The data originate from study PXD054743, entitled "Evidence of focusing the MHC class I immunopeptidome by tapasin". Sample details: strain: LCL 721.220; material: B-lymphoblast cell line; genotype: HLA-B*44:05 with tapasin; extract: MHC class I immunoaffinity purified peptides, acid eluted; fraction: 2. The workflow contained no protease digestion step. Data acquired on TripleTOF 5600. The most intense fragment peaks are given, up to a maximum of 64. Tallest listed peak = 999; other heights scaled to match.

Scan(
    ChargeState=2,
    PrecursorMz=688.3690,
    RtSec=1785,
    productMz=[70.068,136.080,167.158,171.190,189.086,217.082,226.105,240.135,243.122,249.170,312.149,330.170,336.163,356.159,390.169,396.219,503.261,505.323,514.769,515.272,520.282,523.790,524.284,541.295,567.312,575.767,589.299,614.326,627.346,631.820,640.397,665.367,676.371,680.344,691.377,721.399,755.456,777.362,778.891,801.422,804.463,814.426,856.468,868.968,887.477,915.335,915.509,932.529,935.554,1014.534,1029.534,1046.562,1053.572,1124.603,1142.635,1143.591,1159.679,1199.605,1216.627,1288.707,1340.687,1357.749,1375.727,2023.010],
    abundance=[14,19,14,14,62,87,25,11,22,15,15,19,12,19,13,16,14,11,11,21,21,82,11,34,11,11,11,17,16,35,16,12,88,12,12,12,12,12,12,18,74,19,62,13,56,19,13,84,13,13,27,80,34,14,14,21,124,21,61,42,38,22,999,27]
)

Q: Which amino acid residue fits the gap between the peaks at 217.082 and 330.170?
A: Gap of 113.088 observed, consistent with residue mass 113.084 for leucine or isoleucine (L/I).

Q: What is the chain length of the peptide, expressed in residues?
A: It has 11 residues.

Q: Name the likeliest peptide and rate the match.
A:
1. SELNQKRPQYI | 99%

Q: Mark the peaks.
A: 70.068 imm. P, 189.086 a2, 217.082 b2, 330.170 b3, 515.272 y8-NH3++, 520.282 y4, 523.790 y8++, 541.295 b9++, 676.371 y5, 804.463 y6, 856.468 b7, 915.509 y7-NH3, 932.529 y7, 1029.534 y8-NH3, 1046.562 y8, 1142.635 y9-NH3, 1159.679 y9, 1288.707 y10

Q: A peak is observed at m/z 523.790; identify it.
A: What appears at m/z 523.790 is y8++, namely the last 8 residues (NQKRPQYI), charge 2+.

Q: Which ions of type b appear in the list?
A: b2, b3, b7 and b9.

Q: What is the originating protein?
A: Structural maintenance of chromosomes protein 1A (SMC1A, Q14683), residues 289 to 299.

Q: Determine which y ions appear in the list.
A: y4, y5, y6, y7, y8, y9 and y10.